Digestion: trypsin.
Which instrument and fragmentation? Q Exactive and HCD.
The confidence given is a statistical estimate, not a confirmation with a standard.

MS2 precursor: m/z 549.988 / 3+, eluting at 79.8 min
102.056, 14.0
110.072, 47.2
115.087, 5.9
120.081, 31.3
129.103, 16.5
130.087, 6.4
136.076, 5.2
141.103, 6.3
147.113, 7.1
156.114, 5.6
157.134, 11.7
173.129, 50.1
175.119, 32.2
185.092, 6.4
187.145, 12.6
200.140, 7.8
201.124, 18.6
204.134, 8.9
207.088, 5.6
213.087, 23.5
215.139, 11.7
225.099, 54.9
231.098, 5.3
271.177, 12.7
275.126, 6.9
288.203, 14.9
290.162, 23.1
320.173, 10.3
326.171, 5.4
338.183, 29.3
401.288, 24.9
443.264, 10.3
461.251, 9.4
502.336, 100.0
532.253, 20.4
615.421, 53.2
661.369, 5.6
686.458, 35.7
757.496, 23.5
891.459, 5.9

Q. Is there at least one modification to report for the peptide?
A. Yes, this peptide carries a diglycine remnant of ubiquitin on K3.

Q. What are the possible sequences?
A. SLK(gg)FATEAAITILR (confident, 99%)

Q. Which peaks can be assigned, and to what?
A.
175.119: y(1)
288.203: y(2)
401.288: y(3)
502.336: y(4)
615.421: y(5)
686.458: y(6)
757.496: y(7)
201.124: b(2)
443.264: b(3)
661.369: b(5)
891.459: b(7)
271.177: y(2)-NH3
173.129: a(2)
187.145: int(IT-CO)
213.087: int(TE-H2O)
215.139: int(IT)
231.098: int(TE)
461.251: int(K(gg)FA)
102.056: immonium E
120.081: immonium F

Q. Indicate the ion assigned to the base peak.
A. m/z 502.336: y(4), the last 4 residues (TILR), charge 1+.